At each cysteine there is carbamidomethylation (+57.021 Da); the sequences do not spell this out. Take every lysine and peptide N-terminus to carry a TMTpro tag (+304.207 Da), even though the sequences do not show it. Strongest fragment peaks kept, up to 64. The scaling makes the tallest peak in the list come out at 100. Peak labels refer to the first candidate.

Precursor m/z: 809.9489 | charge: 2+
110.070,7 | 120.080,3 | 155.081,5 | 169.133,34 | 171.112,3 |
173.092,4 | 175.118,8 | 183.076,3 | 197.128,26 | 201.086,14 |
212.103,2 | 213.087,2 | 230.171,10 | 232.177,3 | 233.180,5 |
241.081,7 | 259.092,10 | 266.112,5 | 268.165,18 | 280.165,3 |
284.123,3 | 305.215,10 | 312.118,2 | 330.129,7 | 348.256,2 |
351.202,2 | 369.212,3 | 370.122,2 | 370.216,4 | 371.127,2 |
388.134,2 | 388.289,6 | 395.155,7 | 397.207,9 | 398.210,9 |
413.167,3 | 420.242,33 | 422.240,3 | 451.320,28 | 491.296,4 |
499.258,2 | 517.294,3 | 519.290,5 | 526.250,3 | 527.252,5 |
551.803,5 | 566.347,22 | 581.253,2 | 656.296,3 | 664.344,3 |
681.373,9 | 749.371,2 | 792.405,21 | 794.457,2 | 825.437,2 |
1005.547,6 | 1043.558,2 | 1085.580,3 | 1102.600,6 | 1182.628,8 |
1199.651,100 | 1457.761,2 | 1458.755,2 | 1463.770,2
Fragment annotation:
y1: 175.118
y5: 681.373
y6: 794.457
y8: 1005.547
y9: 1102.600
y9 2+: 551.803
y10: 1199.651
b1: 420.242
b2: 517.294
b5: 825.437
y5-NH3: 664.344
y9-NH3: 1085.580
y10-NH3: 1182.628
internal PPNL: 422.240
internal PPPNL: 519.290
imm. F: 120.080
cleaved tag: 305.215
Leading candidate: DPPPNLPYFVR
Certainty: 0.99
Explained intensity: 39%
Bond coverage: 6 of 10
Protein: Large ribosomal subunit protein mL49 (MRPL49, Q13405)
Measured neutral mass: 1617.883 Da
Order not shown by the fragments: P4-N5, P7-V10

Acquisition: The specimen is from Homo sapiens. Conditions of this sample: material: cells. The protease here was trypsin. Precursors were fragmented using HCD.